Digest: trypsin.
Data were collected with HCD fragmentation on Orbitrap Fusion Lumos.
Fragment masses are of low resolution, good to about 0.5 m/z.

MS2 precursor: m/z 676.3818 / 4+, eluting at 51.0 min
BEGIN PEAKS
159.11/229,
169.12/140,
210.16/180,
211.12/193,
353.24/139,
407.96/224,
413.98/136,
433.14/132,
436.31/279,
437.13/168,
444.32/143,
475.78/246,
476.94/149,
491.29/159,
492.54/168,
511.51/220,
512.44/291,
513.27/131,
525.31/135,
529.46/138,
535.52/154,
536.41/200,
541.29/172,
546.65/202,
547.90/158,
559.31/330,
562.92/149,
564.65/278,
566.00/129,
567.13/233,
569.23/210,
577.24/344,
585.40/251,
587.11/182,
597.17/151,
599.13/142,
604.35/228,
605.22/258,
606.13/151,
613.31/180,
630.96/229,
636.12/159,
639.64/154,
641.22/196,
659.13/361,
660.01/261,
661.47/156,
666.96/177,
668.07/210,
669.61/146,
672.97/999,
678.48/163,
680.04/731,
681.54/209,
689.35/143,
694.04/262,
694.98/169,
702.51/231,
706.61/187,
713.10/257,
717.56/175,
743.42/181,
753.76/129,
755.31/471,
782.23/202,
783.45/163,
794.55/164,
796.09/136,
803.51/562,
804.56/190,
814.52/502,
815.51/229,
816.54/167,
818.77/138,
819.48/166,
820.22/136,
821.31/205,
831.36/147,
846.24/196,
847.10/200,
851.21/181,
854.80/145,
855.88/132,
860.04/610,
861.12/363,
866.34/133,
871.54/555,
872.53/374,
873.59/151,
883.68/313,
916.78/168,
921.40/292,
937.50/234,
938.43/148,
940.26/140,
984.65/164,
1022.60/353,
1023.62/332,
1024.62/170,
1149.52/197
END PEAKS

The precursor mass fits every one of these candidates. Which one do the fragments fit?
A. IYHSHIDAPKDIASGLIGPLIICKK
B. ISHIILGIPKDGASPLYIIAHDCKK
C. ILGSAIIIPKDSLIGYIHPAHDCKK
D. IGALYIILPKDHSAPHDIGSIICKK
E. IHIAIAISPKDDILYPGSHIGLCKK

(A)

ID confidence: near certain, 99%
Assigned peaks: y(4) (491.29), y(5) (604.35), y(6) (717.56), b(15)^2 (803.51), y(7) (814.52), y(7) iso1 (815.51), b(16)^2 (860.04), b(7) (866.34), y(8) (871.54), y(8) iso1 (872.53), y(17)^2 (883.68), b(17)^2 (916.78), b(8) (937.50), b(8) iso1 (938.43), y(9) (984.65)